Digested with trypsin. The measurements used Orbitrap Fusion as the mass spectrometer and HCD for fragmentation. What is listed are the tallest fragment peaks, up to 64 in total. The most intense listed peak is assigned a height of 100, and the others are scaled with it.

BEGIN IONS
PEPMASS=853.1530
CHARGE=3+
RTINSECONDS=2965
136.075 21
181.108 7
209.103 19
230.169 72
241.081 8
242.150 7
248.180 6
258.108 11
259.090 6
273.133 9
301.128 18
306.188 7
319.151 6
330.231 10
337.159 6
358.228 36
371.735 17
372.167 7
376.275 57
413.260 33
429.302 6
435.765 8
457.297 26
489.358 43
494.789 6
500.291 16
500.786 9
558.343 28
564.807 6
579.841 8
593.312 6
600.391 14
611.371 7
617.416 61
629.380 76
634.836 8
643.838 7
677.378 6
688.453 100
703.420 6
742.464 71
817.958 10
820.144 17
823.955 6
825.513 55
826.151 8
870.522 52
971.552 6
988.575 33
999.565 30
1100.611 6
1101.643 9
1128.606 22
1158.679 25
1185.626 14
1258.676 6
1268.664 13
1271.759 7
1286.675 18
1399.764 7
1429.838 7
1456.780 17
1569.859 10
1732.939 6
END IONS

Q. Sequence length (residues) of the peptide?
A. It has 19 residues.

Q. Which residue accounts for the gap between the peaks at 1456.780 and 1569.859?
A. The two peaks differ by 113.079; this matches leucine or isoleucine (L/I), residue mass 113.084.

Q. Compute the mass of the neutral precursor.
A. 2556.437 Da; that is (m/z − 1.00728) times 3.

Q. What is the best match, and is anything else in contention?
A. [+229.1629]-QVTALQEEGTLGLYHAQLK[+229.1629] [secure, 99%]

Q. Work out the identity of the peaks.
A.
m/z 376.275: y1
m/z 489.358: y2
m/z 617.416: y3
m/z 688.453: y4
m/z 825.513: y5
m/z 413.260: y5++
m/z 988.575: y6
m/z 494.789: y6++
m/z 1158.679: y8
m/z 579.841: y8++
m/z 1271.759: y9
m/z 1429.838: y11
m/z 1100.611: y18++
m/z 358.228: b1
m/z 457.297: b2
m/z 558.343: b3
m/z 629.380: b4
m/z 742.464: b5
m/z 870.522: b6
m/z 999.565: b7
m/z 1128.606: b8
m/z 1185.626: b9
m/z 1286.675: b10
m/z 1399.764: b11
m/z 1456.780: b12
m/z 1569.859: b13
m/z 1732.939: b14
m/z 600.391: y3-NH3
m/z 971.552: y6-NH3
m/z 611.371: b4-H2O
m/z 1268.664: b10-H2O
m/z 330.231: a1
m/z 429.302: a2
m/z 1258.676: a10
m/z 181.108: internal HA-CO
m/z 209.103: internal HA
m/z 241.081: internal EE-H2O
m/z 242.150: internal LQ
m/z 258.108: internal QE
m/z 259.090: internal EE
m/z 273.133: internal YH-CO
m/z 301.128: internal YH
m/z 337.159: internal HAQ
m/z 372.167: internal YHA
m/z 136.075: Imm-Y
m/z 230.169: cleaved tag

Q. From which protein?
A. Golgin subfamily B member 1 (GOLGB1, Q14789), residues 2617 to 2635.

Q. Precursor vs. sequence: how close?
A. The error is +2.1 ppm, given a calculated m/z of 853.1512.

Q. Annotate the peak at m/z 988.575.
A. The identity of the m/z 988.575 peak is y6: the last 6 residues (YHAQLK), charge 1+.

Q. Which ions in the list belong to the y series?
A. y1, y2, y3, y4, y5, y6, y8, y9, y11 and y18.